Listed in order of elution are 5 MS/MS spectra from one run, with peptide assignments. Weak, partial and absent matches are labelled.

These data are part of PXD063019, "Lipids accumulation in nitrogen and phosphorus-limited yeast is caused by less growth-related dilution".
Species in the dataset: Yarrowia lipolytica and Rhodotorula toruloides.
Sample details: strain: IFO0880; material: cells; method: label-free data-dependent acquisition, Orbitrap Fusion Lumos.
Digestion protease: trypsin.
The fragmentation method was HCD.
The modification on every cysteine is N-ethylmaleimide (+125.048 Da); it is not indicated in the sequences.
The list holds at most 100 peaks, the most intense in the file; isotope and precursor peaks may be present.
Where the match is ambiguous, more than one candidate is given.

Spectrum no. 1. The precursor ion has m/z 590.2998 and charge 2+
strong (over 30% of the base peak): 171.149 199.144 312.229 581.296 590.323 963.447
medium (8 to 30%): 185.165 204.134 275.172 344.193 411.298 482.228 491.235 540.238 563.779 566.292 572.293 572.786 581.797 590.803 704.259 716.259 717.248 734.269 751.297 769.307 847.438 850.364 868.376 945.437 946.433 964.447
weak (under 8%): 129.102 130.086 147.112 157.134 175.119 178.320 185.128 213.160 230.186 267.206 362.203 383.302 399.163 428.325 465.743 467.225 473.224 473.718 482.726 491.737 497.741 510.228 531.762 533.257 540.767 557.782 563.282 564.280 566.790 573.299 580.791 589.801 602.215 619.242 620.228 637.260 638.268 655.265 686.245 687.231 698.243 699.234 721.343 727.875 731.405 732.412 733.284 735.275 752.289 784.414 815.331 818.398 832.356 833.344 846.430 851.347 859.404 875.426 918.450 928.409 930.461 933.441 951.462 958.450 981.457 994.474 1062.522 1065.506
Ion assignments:
147.112 y1+
204.134 y2+
275.172 y3+
362.203 y4+
655.265 y7+
769.307 y8+
868.376 y9+
981.457 y10+
491.235 y10++
540.767 y11++
199.144 b2+
312.229 b3+
411.298 b4+
721.343 b7+
818.398 b8+
129.102 y1-H2O+
130.086 y1-NH3+
344.193 y4-H2O+
751.297 y8-H2O+
850.364 y9-H2O+
851.347 y9-NH3+
963.447 y10-H2O+
482.228 y10-H2O++
1062.522 y11-H2O+
531.762 y11-H2O++
958.450 b10-H2O+
171.149 a2+
383.302 a4+
581.296 prec-H2O++
185.165 internal VL-CO
213.160 internal VL
482.726 y10-H2O++ isotope
491.737 y10++ isotope
581.797 prec-H2O++ isotope
964.447 y10-H2O+ isotope
Match: VVLVNDGPSAGK, carrying an aluminium ion in place of three protons (+23.958 Da) at an undetermined site (prob. 90%)

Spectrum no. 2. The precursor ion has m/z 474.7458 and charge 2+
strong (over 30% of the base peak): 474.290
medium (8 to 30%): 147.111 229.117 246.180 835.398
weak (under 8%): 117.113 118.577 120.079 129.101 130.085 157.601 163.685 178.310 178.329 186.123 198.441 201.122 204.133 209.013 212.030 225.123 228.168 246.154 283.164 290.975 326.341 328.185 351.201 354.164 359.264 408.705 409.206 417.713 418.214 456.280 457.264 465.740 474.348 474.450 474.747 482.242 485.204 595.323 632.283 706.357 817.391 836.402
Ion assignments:
147.111 y1+
204.133 y2+
351.201 y3+
482.242 y4+
595.323 y5+
835.398 y7+
225.123 b2+
354.164 b3+
129.101 y1-H2O+
130.085 y1-NH3+
186.123 y2-H2O+
706.357 y6-H2O+
817.391 y7-H2O+
465.740 prec-H2O++
474.747 prec++
485.204 internal Q[Ammonia-loss]ELM
120.079 imm(F)
836.402 y7+ isotope
Match: LQ[Ammonia-loss]ELMFGK (prob. 75%)

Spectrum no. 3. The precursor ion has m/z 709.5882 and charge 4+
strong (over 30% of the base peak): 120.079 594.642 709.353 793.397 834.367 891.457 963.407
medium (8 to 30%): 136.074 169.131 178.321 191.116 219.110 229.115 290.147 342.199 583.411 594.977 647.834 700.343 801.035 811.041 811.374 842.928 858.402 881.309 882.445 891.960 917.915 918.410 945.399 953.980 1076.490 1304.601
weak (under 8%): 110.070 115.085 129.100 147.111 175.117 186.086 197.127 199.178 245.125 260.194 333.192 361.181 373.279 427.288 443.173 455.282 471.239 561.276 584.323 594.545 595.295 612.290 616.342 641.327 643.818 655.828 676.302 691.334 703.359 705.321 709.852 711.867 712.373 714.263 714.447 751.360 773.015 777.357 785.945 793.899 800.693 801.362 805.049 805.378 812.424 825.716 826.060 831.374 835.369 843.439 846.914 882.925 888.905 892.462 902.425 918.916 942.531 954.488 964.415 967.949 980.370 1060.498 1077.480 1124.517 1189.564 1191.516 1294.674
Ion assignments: no ion series assigned
Match: unknown

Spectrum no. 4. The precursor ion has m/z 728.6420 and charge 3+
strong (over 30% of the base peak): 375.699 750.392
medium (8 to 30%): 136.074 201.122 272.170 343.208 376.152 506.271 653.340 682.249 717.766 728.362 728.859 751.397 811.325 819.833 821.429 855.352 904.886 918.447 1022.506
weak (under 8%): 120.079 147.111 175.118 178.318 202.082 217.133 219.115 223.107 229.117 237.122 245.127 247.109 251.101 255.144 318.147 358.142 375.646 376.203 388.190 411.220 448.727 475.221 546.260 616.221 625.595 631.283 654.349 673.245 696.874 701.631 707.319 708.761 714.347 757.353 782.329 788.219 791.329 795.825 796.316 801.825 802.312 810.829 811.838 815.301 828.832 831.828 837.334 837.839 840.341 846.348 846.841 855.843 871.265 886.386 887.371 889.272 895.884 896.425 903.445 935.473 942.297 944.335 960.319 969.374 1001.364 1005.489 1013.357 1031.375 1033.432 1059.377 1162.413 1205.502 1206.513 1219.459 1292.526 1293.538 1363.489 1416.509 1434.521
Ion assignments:
175.118 y1+
272.170 y2+
343.208 y3+
506.271 y4+
653.340 y5+
750.392 y6+
375.699 y6++
821.429 y7+
411.220 y7++
935.473 y8+
1022.506 y9+
819.833 y15++
855.352 y16++
904.886 y17++
229.117 b2+
376.152 b3+
475.221 b4+
546.260 b5+
944.335 b9+
1031.375 b10+
1162.413 b11+
1363.489 b13+
1434.521 b14+
255.144 y2-NH3+
245.127 y4-NH3++
918.447 y8-NH3+
810.829 y15-H2O++
811.325 y15-NH3++
846.348 y16-H2O++
895.884 y17-H2O++
358.142 b3-H2O+
1013.357 b10-H2O+
1416.509 b14-H2O+
201.122 a2+
202.082 internal SN
219.115 internal M[Oxidation]V-CO
247.109 internal M[Oxidation]V
318.147 internal M[Oxidation]VA
120.079 imm(F)
136.074 imm(Y)
376.203 y6++ isotope
654.349 y5+ isotope
751.397 y6+ isotope
Match: DLM[Oxidation]VAGGMESMSNAPFYAPR + an aluminium ion in place of three protons (+23.958 Da) (site open) (prob. 90%)

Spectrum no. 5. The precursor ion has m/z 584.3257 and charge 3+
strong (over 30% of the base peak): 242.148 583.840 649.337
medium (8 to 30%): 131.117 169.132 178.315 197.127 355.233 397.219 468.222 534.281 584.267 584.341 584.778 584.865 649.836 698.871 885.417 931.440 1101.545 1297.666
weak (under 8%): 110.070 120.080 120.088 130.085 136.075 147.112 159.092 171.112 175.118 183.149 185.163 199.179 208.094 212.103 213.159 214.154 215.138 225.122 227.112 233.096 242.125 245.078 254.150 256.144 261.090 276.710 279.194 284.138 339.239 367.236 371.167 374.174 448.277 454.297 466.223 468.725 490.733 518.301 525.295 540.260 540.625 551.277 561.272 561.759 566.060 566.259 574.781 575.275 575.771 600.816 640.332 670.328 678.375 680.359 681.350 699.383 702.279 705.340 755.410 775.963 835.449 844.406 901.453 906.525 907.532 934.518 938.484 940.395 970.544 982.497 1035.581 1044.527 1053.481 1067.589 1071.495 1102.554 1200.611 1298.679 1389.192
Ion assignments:
147.112 y1+
397.219 y3+
534.281 y4+
681.350 y5+
844.406 y6+
931.440 y7+
466.223 y7++
1044.527 y8+
1101.545 y9+
551.277 y9++
1200.611 y10+
600.816 y10++
1297.666 y11+
649.337 y11++
698.871 y12++
755.410 y13++
242.148 b2+
355.233 b3+
454.297 b4+
130.085 y1-NH3+
640.332 y11-H2O++
225.122 b2-NH3+
214.154 a2+
169.132 internal VP-CO
171.112 internal GL
185.163 internal IV-CO
197.127 internal VP
213.159 internal IV
254.150 internal PVG
367.236 internal PVGL
110.070 imm(H)
120.080 imm(F)
136.075 imm(Y)
649.836 y11++ isotope
1102.554 y9+ isotope
1298.679 y11+ isotope
Match: LQIVPVGLSYFHPH[Oxidation]K (prob. 65%); else LQIVPVGLSYFHP[Oxidation]HK (prob. 10%)